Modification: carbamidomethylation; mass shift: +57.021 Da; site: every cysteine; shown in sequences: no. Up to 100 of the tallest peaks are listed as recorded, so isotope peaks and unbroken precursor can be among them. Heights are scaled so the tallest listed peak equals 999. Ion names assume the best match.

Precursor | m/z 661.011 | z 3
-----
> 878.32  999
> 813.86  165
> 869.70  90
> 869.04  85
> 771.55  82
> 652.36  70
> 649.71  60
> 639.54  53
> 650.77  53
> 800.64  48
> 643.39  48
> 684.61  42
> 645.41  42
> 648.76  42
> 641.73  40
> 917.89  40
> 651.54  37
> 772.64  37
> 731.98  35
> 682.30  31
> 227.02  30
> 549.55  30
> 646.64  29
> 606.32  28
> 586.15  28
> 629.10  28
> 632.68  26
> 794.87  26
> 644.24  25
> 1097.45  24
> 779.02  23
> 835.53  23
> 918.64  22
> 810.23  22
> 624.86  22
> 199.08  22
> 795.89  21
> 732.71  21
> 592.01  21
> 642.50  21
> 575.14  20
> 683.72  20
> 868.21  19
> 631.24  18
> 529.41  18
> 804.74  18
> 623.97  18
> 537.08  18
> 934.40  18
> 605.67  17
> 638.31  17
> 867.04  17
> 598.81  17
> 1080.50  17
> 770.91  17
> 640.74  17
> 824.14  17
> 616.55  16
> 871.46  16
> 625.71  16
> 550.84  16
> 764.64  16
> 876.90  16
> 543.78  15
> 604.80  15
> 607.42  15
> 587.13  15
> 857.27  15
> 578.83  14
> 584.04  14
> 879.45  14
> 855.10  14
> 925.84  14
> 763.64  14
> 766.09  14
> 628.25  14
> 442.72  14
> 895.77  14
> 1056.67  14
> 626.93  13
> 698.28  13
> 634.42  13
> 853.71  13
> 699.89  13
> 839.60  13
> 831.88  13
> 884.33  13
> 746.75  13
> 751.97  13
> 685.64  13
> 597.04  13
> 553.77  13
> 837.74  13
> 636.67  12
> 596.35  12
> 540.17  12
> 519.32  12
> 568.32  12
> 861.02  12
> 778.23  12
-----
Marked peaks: 771.55 y6; 731.98 y12(2+); 813.86 y13(2+); 878.32 y14(2+); 682.30 b5; 1097.45 b9; 549.55 b9(2+); 869.70 y14-17(2+); 772.64 y6 M+1
Assignment: LIEYYKN(+0.98)GDLSFQYVK (highly likely)
Mods: deamidation on N7
Monoisotopic mass: 1979.9880 Da
Cleavages seen: 6 of 15
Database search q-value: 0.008
Organism: Mus musculus
Residues whose order the peaks leave open: K6-D9, S11-K16

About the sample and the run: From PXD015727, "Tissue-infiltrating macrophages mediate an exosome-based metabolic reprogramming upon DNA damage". The material is from Mus musculus. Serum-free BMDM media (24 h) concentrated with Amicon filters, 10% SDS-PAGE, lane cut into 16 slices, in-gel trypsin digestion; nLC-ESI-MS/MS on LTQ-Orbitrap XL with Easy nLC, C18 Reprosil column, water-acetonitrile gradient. The sample: run type: fraction series; material: bone marrow-derived macrophage conditioned medium; medium: serum-free medium; time: 24 hours culture; extract: SDS-PAGE gel slices, in-gel trypsin digest. Digested with trypsin. Expect fragment mass errors of up to 0.5 m/z.